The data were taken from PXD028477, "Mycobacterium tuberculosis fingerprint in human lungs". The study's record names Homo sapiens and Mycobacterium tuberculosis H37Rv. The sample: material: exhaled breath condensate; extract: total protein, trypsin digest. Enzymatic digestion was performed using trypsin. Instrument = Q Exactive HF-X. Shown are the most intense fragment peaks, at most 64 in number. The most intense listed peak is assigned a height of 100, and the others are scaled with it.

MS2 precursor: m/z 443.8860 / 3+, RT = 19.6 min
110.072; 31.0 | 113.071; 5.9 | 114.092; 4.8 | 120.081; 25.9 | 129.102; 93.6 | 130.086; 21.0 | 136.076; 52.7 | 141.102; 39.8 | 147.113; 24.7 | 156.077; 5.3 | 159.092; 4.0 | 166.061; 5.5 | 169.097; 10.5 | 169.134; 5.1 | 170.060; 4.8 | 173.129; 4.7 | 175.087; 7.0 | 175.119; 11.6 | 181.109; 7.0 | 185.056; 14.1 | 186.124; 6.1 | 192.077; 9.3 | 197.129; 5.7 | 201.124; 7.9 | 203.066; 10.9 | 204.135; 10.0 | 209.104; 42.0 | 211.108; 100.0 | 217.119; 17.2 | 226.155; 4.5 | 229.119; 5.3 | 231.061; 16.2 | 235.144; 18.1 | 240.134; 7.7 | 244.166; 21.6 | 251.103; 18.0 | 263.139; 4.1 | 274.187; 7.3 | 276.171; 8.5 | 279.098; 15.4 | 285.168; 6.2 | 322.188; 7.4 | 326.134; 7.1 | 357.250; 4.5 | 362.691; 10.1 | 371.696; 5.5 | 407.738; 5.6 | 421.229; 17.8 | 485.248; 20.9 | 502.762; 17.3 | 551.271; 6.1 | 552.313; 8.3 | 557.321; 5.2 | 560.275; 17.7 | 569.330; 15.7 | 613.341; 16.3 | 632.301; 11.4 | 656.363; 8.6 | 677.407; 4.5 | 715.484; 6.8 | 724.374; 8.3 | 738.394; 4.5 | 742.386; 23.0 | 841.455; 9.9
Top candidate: IN[-17.0265]DYVEKGSHGK
Match confidence: leaning, 75%
Matched peaks:
110.072; 31.0 = H immonium | 113.071; 5.9 = ? | 114.092; 4.8 = ? | 120.081; 25.9 = ? | 129.102; 93.6 = y1-H2O+ | 130.086; 21.0 = y1-NH3+ | 136.076; 52.7 = Y immonium | 141.102; 39.8 = ? | 147.113; 24.7 = y1+ | 156.077; 5.3 = ? | 159.092; 4.0 = ? | 166.061; 5.5 = ? | 169.097; 10.5 = ? | 169.134; 5.1 = ? | 170.060; 4.8 = ? | 173.129; 4.7 = ? | 175.087; 7.0 = ? | 175.119; 11.6 = ? | 181.109; 7.0 = ? | 185.056; 14.1 = ? | 186.124; 6.1 = y2-H2O+ | 192.077; 9.3 = ? | 197.129; 5.7 = ? | 201.124; 7.9 = int. VE-CO | 203.066; 10.9 = ? | 204.135; 10.0 = y2+ | 209.104; 42.0 = ? | 211.108; 100.0 = b2+ | 217.119; 17.2 = ? | 226.155; 4.5 = ? | 229.119; 5.3 = int. VE | 231.061; 16.2 = ? | 235.144; 18.1 = int. YV-CO | 240.134; 7.7 = ? | 244.166; 21.6 = ? | 251.103; 18.0 = int. DY-CO | 263.139; 4.1 = int. YV | 274.187; 7.3 = ? | 276.171; 8.5 = ? | 279.098; 15.4 = int. DY | 285.168; 6.2 = ? | 322.188; 7.4 = ? | 326.134; 7.1 = b3+ | 357.250; 4.5 = ? | 362.691; 10.1 = y7-H2O++ | 371.696; 5.5 = y7++ | 407.738; 5.6 = ? | 421.229; 17.8 = y8++ | 485.248; 20.9 = y5+ | 502.762; 17.3 = y9++ | 551.271; 6.1 = y10-H2O++ | 552.313; 8.3 = ? | 557.321; 5.2 = ? | 560.275; 17.7 = y10++ | 569.330; 15.7 = ? | 613.341; 16.3 = y6+ | 632.301; 11.4 = ? | 656.363; 8.6 = ? | 677.407; 4.5 = ? | 715.484; 6.8 = ? | 724.374; 8.3 = y7-H2O+ | 738.394; 4.5 = ? | 742.386; 23.0 = y7+ | 841.455; 9.9 = y8+